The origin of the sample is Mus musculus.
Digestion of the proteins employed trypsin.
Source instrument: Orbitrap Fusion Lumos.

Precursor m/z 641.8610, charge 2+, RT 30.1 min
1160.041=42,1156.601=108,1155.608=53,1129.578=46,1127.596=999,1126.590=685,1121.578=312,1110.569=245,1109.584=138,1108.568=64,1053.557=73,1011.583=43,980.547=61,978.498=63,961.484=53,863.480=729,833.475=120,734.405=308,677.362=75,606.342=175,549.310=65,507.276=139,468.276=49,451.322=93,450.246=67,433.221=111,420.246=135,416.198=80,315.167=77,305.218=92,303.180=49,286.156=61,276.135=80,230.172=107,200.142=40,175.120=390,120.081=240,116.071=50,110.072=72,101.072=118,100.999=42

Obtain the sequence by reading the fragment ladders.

A precursor at m/z 641.8610 with charge 2+ means a neutral mass of 1281.707 Da.

y ladder, starting at 19.018 for water plus a proton, read from the C-terminus:
y1 175.120: +156.102 = R
y2 303.180: +128.060 = Q
y3 450.246: +147.066 = F
y4 549.310: +99.064 = V
y? 863.480: +314.170 = a gap, left open
MH+ - last y ion: 419.23 = D with the terminal +304.21

We read the b series from the N-terminus, starting from a proton (1.007):
b1 420.246: +419.239 = D with the terminal +304.21
b2 507.276: +87.030 = S
b3 606.342: +99.066 = V
b4 734.405: +128.063 = Q
b5 833.475: +99.070 = V
b6 980.547: +147.072 = F
Difference between MH+ less water and the last b ion: 284.16 = a gap consistent with Q + R

For the matched peptide, (tmtpro)-DSVQVFQR, the calculated mass is 1281.700 Da.

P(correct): 0.99
Annotation:
- imm Q, 101.07
- imm F, 120.08
- y1, 175.12
- internal FQ, 276.14
- y2-NH3, 286.16
- y2, 303.18
- intact tag, 305.22
- internal SVQ, 315.17
- b1, 420.25
- y3-NH3, 433.22
- y3, 450.25
- b2, 507.28
- y4, 549.31
- b3, 606.34
- b4, 734.41
- b5, 833.48
- y7, 863.48
- b6, 980.55